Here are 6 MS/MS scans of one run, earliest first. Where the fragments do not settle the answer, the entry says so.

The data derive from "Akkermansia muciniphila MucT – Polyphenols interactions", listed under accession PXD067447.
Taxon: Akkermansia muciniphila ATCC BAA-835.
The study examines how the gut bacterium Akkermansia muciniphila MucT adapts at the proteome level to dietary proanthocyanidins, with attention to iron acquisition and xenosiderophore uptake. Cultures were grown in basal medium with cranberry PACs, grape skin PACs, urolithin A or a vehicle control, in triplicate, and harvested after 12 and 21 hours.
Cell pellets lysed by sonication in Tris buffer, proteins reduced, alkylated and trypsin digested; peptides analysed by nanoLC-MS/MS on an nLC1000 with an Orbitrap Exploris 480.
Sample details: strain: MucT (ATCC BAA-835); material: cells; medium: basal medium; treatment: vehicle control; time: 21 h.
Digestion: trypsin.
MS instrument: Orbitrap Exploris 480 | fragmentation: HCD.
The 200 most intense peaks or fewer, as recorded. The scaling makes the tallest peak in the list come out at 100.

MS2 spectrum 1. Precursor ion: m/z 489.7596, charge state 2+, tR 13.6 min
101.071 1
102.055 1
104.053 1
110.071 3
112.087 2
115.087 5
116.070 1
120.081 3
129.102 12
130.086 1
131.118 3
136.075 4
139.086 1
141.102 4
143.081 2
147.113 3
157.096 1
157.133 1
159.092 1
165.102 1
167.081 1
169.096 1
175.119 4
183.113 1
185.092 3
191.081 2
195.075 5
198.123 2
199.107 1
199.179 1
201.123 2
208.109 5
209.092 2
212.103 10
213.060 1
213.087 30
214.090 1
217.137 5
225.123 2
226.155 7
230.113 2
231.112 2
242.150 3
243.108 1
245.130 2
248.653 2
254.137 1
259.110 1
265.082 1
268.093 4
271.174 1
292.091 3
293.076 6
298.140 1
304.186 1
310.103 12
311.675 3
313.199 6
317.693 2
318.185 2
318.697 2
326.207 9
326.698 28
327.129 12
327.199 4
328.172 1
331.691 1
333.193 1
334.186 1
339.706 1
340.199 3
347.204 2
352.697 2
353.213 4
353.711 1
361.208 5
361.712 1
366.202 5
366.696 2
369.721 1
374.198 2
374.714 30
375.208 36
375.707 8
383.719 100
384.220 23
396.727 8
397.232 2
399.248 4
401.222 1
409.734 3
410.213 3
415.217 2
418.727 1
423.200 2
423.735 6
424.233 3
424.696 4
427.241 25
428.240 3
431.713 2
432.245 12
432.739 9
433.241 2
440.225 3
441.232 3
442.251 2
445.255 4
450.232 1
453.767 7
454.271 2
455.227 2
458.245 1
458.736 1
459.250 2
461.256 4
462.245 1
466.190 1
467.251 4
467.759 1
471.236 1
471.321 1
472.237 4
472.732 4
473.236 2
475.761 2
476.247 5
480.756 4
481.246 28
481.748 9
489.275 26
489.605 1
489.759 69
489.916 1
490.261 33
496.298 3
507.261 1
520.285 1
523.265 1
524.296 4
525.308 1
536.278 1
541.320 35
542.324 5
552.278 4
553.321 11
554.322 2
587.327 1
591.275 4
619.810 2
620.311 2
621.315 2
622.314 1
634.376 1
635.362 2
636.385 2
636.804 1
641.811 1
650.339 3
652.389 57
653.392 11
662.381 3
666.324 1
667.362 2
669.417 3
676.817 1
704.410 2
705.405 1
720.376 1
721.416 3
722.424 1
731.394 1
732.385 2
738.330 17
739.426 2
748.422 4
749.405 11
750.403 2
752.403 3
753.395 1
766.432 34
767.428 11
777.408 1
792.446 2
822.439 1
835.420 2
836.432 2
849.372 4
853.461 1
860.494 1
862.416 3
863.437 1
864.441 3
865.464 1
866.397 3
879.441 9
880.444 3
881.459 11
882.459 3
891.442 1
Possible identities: unassigned

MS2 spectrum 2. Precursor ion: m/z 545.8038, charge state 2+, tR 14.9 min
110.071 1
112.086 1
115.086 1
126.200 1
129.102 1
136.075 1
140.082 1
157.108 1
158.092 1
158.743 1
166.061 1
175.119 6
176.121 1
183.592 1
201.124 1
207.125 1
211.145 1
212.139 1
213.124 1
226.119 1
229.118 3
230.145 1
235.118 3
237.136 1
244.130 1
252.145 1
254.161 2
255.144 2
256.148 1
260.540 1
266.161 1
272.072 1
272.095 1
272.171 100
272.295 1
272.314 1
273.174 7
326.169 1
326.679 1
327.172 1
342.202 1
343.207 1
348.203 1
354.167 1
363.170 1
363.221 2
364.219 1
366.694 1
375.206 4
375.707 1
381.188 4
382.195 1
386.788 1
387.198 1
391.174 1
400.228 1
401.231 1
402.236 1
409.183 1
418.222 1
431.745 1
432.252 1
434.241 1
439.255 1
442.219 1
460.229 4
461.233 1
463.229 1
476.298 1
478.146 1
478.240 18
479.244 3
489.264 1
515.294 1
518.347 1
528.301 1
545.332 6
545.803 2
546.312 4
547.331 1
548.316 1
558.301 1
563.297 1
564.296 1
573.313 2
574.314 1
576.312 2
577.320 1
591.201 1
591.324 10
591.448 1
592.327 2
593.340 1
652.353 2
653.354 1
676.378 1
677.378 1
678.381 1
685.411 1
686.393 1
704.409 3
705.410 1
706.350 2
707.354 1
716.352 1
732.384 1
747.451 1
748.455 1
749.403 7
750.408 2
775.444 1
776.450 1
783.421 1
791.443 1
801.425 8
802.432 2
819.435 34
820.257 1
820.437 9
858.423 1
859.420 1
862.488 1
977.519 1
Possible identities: unidentified

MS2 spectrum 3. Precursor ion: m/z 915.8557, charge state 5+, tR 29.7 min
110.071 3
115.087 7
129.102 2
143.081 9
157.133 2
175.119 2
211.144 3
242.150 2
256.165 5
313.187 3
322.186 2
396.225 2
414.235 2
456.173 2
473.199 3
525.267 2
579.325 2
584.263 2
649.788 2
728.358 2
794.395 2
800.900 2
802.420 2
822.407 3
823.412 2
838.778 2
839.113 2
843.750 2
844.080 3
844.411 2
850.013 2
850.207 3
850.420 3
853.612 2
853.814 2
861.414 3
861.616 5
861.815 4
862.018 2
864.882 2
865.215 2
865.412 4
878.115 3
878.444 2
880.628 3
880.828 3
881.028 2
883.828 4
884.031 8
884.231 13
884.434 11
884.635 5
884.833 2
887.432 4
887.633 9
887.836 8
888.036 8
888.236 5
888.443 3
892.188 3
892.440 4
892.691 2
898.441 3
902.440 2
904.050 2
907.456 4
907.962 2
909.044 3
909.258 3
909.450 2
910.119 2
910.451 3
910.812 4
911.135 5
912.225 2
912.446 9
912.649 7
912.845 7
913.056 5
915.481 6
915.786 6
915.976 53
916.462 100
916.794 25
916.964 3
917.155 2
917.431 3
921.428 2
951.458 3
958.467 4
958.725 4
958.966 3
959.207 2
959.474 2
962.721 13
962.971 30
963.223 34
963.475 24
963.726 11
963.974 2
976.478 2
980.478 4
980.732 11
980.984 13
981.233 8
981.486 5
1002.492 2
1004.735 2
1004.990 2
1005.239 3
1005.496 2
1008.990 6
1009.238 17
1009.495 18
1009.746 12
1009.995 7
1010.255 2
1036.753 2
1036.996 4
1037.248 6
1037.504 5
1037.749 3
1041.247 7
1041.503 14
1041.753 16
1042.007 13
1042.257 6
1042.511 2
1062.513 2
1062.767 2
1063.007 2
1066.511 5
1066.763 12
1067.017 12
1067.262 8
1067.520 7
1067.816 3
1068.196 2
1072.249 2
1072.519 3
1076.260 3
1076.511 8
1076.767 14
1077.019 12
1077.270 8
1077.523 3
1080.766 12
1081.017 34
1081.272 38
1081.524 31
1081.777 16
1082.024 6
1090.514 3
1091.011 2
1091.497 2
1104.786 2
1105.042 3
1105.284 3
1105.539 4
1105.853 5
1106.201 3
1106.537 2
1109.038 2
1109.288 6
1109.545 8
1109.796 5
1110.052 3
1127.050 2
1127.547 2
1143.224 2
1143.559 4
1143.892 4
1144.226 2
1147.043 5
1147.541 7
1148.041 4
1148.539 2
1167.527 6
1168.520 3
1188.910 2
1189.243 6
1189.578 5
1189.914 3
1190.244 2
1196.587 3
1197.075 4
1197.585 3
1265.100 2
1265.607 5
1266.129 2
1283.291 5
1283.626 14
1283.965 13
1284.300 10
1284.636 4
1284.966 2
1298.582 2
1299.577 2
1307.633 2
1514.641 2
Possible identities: no reliable match

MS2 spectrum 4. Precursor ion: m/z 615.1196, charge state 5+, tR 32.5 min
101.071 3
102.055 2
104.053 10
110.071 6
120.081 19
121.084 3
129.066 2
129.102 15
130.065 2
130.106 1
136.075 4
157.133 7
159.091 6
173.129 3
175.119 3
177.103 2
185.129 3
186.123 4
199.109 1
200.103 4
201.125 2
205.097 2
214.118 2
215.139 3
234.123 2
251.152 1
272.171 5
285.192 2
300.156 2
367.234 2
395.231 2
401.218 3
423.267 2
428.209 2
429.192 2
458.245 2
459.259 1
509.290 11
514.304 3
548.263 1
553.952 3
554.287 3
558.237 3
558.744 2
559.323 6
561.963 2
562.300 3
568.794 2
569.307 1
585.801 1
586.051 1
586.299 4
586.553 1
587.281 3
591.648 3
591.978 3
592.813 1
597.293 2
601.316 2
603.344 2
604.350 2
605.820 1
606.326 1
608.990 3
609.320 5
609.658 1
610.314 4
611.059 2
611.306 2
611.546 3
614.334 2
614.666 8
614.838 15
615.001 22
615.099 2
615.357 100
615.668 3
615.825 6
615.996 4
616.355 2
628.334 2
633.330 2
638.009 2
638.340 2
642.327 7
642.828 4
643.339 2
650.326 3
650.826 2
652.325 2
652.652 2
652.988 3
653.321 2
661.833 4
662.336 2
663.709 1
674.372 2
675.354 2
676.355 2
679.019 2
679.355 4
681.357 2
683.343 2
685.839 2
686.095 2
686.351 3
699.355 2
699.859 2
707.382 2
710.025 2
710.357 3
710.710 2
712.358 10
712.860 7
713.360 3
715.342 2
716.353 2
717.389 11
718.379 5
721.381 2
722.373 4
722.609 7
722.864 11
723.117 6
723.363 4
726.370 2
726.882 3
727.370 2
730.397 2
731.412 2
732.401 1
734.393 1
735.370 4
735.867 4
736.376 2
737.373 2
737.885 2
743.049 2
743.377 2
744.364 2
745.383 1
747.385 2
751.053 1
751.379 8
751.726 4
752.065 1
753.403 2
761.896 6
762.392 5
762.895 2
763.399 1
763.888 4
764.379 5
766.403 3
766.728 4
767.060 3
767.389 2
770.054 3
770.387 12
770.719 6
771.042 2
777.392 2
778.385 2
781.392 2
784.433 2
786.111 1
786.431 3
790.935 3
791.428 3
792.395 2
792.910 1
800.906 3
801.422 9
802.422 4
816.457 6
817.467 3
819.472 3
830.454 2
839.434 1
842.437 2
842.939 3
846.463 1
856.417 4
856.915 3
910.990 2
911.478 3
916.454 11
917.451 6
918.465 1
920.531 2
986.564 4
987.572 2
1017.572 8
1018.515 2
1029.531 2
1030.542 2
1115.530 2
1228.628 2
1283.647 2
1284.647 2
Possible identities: {"ALFEHIRYPGDIHVTGSVGIFNMEGRR": "highly likely, 90%"}
Elemental formula: C137H211N41O38S
Monoisotopic mass: 3070.5559 Da
Intensity explained: 16%
Explained peaks: {"102.055": "imm E", "104.053": "imm M", "110.071": "imm H", "120.081": "imm F", "121.084": "imm F isotope", "136.075": "imm Y", "157.133": "a2", "175.119": "y1", "185.129": "b2", "553.952": "y15+++", "554.287": "y15+++ isotope", "591.648": "y16+++", "591.978": "y16+++ isotope", "592.813": "b10++", "633.330": "y11++", "650.326": "b11++", "650.826": "b11++ isotope", "661.833": "y12++", "662.336": "y12++ isotope", "681.357": "y19+++", "712.358": "y13++", "712.860": "y13++ isotope", "713.360": "y13++ 2nd isotope", "744.364": "y6-H2O", "761.896": "y14++", "762.392": "y14++ isotope", "762.895": "y14++ 2nd isotope", "763.399": "y14++ 3rd isotope", "766.403": "b13-H2O++", "1030.542": "b8", "1228.628": "y22-H2O++"}
Another precursor seems to contribute: AGALDWTLEPR [z=2] - b2 129.066, b3 200.103, y2 272.171, b7 715.342, y6 801.422, y7 916.454, y8 1029.531

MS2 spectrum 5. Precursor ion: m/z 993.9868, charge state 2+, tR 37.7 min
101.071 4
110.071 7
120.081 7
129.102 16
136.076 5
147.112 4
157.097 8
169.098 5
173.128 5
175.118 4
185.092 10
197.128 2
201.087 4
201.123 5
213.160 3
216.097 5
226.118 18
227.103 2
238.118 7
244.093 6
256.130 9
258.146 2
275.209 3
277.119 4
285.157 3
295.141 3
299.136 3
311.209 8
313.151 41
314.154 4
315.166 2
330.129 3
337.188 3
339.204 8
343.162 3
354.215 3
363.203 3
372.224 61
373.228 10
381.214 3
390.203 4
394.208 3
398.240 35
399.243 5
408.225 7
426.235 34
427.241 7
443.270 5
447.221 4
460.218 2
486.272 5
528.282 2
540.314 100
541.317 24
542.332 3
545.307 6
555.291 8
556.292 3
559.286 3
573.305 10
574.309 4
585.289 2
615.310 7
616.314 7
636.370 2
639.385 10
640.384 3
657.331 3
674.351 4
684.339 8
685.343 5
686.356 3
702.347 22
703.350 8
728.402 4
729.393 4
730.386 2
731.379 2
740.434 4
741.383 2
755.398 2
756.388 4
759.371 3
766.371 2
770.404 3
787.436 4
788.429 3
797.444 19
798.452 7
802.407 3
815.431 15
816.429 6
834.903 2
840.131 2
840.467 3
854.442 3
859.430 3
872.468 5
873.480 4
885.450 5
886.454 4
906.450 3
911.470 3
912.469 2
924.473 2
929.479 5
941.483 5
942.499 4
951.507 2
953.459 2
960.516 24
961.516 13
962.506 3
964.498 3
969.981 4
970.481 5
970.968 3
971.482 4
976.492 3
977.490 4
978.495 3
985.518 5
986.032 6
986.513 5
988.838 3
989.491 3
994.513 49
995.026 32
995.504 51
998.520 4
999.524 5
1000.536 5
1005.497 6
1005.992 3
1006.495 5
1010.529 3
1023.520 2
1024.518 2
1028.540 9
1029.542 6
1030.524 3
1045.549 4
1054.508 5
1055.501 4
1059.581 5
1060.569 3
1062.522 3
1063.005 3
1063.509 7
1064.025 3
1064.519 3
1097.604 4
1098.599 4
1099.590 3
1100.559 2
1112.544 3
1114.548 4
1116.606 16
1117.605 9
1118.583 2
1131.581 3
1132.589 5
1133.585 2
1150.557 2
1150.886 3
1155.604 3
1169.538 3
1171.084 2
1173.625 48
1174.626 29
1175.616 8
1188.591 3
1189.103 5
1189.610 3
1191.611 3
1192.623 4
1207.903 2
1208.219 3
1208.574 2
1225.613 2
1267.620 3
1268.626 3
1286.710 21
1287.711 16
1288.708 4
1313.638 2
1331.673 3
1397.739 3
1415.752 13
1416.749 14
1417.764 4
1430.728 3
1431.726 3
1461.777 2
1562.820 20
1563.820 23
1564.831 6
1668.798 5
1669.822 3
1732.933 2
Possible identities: unassigned

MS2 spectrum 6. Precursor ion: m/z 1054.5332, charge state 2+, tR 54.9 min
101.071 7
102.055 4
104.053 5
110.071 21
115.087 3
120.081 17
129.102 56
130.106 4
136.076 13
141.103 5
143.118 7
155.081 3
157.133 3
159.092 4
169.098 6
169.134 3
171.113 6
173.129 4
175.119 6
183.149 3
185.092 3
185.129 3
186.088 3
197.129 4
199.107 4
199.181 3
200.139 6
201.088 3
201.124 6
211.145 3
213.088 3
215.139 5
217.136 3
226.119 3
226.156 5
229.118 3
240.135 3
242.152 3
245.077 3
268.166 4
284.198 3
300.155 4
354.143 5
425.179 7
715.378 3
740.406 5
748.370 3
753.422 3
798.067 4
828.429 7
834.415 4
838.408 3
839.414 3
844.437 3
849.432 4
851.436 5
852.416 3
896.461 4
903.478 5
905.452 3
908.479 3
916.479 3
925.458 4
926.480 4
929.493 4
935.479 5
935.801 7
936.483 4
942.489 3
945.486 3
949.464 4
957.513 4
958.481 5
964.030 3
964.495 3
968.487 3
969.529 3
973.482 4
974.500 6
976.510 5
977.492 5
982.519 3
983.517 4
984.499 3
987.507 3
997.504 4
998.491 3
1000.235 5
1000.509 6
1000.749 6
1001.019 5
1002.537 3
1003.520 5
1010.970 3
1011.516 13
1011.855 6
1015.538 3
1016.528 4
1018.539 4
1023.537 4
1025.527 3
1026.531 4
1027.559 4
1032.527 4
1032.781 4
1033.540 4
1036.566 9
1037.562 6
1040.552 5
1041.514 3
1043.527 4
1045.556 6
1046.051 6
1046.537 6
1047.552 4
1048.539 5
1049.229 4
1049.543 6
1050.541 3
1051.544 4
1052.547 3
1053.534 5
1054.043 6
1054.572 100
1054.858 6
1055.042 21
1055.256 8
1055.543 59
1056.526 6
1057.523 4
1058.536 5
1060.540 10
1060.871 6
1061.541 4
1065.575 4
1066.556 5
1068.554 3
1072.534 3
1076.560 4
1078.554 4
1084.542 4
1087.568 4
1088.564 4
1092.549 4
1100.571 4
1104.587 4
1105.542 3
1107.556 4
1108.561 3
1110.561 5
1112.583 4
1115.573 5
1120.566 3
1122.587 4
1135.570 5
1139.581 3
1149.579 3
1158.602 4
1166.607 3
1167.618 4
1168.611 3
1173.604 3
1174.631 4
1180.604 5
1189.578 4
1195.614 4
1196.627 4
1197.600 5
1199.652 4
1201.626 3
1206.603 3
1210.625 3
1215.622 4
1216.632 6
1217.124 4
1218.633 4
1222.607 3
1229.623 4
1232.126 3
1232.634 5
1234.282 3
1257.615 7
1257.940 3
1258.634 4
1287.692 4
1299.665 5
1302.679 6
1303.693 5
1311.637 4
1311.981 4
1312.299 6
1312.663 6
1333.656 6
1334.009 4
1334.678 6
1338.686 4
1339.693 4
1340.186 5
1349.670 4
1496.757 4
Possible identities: unidentified